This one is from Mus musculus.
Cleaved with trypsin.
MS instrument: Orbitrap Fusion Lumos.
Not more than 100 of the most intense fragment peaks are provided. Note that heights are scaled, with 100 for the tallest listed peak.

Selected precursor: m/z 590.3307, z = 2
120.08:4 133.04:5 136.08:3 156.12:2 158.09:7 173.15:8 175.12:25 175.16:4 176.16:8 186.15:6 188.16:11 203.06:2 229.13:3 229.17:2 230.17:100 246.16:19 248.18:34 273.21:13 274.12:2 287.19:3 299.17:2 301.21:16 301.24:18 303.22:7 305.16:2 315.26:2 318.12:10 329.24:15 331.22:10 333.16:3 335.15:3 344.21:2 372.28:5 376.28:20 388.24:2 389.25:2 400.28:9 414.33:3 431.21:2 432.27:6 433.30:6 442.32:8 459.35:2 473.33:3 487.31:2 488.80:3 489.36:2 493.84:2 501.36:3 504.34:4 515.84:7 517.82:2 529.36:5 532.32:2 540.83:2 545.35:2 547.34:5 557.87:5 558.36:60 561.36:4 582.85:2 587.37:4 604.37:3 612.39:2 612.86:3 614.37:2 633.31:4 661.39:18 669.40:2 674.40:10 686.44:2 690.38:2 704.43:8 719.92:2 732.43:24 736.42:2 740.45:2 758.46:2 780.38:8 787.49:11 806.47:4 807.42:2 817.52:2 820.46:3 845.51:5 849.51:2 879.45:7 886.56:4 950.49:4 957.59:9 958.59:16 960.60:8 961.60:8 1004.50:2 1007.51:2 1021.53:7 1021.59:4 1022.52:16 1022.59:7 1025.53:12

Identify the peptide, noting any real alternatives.
[TMT6plex]-AVFGGAIC[Carbamidomethyl]R - 0.99

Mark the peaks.
230.17 = intact tag, 175.12 = y1, 732.43 = b6, 661.39 = b5, 301.21 = b1, 273.21 = a1, 318.12 = y2-17, 400.28 = b2, 704.43 = a6, 780.38 = y7, 879.45 = y8, 158.09 = y1-17, 372.28 = a2, 845.51 = b7, 133.04 = immonium C(cam), 547.34 = b3, 633.31 = y6, 120.08 = immonium F, 333.16 = int FGGA, 604.37 = b4, 335.15 = y2, 431.21 = y3-17, 299.17 = int GGAI, 817.52 = a7

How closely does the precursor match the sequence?
The calculated m/z equals 590.3289; accordingly, the error equals +3.0 ppm.

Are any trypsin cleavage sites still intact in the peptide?
None.

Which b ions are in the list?
b1, b2, b3, b4, b5, b6 and b7.